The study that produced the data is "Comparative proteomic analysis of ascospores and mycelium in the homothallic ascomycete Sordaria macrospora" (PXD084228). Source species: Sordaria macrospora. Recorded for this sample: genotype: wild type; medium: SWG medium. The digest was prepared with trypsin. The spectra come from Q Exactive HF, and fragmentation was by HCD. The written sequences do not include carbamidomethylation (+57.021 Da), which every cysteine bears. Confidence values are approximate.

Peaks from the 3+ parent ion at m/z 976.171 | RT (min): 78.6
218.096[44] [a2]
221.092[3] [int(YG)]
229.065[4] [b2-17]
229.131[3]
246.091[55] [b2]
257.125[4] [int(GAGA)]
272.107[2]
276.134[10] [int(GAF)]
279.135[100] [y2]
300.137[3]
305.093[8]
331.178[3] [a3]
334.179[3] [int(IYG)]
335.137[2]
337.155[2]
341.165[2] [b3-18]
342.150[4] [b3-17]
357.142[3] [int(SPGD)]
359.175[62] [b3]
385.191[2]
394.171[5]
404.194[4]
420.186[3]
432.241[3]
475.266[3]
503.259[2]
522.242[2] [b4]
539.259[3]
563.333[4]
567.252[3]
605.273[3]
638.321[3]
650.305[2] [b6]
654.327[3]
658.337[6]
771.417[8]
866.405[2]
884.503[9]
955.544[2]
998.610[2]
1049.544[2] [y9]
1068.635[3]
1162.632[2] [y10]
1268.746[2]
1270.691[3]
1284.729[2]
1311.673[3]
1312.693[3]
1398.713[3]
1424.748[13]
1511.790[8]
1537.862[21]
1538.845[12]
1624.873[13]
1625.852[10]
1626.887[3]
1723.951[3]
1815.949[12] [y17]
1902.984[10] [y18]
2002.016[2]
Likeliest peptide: NMIYGAGAFVSPGDSLAIIAHHAQLIPY (prob. 90%)
Mods: none
Chemical formula: C135H204N34O37S
Calculated monoisotopic mass: 2925.4847 Da
Intensity explained: 63%
Bond coverage: 9 of 27
Taxon: Sordaria macrospora
Termini: one end was not made by the enzyme
Stretches of unproven order: N1-M2, G5-A6, G7-V10, P12-I18, A20-I26, P27-Y28